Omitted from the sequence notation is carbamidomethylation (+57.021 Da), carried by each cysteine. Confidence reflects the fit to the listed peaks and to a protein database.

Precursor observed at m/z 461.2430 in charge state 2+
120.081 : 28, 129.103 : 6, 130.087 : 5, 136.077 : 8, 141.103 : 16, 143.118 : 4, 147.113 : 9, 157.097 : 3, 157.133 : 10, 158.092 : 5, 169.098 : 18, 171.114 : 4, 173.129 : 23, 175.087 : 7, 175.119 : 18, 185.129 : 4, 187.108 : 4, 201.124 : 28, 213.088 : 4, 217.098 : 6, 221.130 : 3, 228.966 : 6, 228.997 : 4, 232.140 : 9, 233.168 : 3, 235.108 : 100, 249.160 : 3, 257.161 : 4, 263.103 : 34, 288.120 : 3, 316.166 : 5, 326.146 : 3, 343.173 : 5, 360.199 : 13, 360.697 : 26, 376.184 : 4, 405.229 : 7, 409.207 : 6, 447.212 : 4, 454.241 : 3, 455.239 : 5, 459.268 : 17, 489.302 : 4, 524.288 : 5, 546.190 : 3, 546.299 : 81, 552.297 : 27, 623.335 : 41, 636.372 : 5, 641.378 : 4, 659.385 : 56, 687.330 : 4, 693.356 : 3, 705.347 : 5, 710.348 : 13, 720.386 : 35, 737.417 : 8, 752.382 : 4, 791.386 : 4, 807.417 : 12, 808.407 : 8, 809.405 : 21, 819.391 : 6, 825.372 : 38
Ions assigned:
ion	m/z
y1 +R	175.119
y2 +G	232.140
y3 +Q	360.199
y4 +V	459.268
y5 +S	546.299
y6 +L	659.385
b2 +DF	263.103
b3 +L	376.184
y1-NH3	158.092
y3-NH3	343.173
y6-H2O	641.378
a2	235.108
int(SV-H2O)	169.098
int(LS-CO)	173.129
int(SV)	187.108
int(LS)	201.124
F immonium	120.081
Suggested sequence: DFLSVQGR
How sure: 99%
Other contenders: -
Modifications: none; Molecular formula: C40H64N12O13; Matched intensity: 52%; Bonds covered: 6 of 7; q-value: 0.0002

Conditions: Recorded for this sample: organism: Metallosphaera javensis; material: whole cells; treatment: none (host monoculture). Proteins were proteolysed with trypsin. Fragmentation by HCD; spectra measured on Orbitrap Exploris 480.